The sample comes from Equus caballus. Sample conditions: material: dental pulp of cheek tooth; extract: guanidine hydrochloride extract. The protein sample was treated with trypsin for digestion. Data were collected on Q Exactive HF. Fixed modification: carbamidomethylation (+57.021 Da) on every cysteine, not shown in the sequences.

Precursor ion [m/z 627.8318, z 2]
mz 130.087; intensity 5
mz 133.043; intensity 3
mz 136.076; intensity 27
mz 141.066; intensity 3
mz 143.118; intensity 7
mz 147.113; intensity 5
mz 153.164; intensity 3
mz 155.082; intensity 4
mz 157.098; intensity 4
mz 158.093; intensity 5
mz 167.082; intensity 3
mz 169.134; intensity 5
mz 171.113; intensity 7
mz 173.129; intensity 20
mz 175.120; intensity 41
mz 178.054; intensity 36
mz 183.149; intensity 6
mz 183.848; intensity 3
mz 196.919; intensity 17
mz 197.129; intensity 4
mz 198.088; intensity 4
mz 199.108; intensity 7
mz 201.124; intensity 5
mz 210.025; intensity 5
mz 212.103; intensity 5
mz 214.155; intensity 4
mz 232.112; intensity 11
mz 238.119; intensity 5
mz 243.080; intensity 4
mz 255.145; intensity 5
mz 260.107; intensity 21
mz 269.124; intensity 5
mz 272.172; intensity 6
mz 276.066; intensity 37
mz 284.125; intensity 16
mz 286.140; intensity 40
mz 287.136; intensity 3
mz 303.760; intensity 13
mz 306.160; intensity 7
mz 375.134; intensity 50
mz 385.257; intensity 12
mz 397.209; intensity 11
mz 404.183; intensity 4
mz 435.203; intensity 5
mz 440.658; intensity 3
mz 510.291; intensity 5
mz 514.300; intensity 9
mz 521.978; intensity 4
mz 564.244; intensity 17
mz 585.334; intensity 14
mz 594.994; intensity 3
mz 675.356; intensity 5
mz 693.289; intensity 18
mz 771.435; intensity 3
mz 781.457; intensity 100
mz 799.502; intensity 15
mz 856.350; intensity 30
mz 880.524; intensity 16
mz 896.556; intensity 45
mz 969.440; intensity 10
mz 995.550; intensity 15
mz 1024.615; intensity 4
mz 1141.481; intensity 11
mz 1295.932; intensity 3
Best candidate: VCDVPVAELPR
Certainty: confident, 99%
Other possibilities: -
Error: +4.2 ppm
Backbone bonds with an ion: 8 of 10
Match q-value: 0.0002
Order not shown by the fragments: V1-C2, P5-V6
Annotation:
mz 130.087; intensity 5; id ?
mz 133.043; intensity 3; id imm C(cam)
mz 136.076; intensity 27; id ?
mz 141.066; intensity 3; id ?
mz 143.118; intensity 7; id ?
mz 147.113; intensity 5; id ?
mz 153.164; intensity 3; id ?
mz 155.082; intensity 4; id ?
mz 157.098; intensity 4; id ?
mz 158.093; intensity 5; id y1-NH3
mz 167.082; intensity 3; id ?
mz 169.134; intensity 5; id ?
mz 171.113; intensity 7; id ?
mz 173.129; intensity 20; id ?
mz 175.120; intensity 41; id y1
mz 178.054; intensity 36; id ?
mz 183.149; intensity 6; id ?
mz 183.848; intensity 3; id ?
mz 196.919; intensity 17; id ?
mz 197.129; intensity 4; id ?
mz 198.088; intensity 4; id ?
mz 199.108; intensity 7; id ?
mz 201.124; intensity 5; id ?
mz 210.025; intensity 5; id ?
mz 212.103; intensity 5; id ?
mz 214.155; intensity 4; id ?
mz 232.112; intensity 11; id a2
mz 238.119; intensity 5; id ?
mz 243.080; intensity 4; id ?
mz 255.145; intensity 5; id y2-NH3
mz 260.107; intensity 21; id b2
mz 269.124; intensity 5; id ?
mz 272.172; intensity 6; id y2
mz 276.066; intensity 37; id ?
mz 284.125; intensity 16; id ?
mz 286.140; intensity 40; id ?
mz 287.136; intensity 3; id ?
mz 303.760; intensity 13; id ?
mz 306.160; intensity 7; id ?
mz 375.134; intensity 50; id b3
mz 385.257; intensity 12; id y3
mz 397.209; intensity 11; id int(PVAE)
mz 404.183; intensity 4; id ?
mz 435.203; intensity 5; id ?
mz 440.658; intensity 3; id ?
mz 510.291; intensity 5; id int(PVAEL)
mz 514.300; intensity 9; id y4
mz 521.978; intensity 4; id ?
mz 564.244; intensity 17; id ?
mz 585.334; intensity 14; id y5
mz 594.994; intensity 3; id ?
mz 675.356; intensity 5; id ?
mz 693.289; intensity 18; id ?
mz 771.435; intensity 3; id ?
mz 781.457; intensity 100; id y7
mz 799.502; intensity 15; id ?
mz 856.350; intensity 30; id ?
mz 880.524; intensity 16; id y8
mz 896.556; intensity 45; id ?
mz 969.440; intensity 10; id ?
mz 995.550; intensity 15; id y9
mz 1024.615; intensity 4; id ?
mz 1141.481; intensity 11; id ?
mz 1295.932; intensity 3; id ?
Further peaks fit a co-eluting peptide: LGDLYEEEMR/2 at m/z 627.79, with b2 171.113 | b3 286.140 | y2 306.160 | y3 435.203 | y4 564.244 | y5 693.289 | y6 856.350 | y7 969.440 | y9 1141.481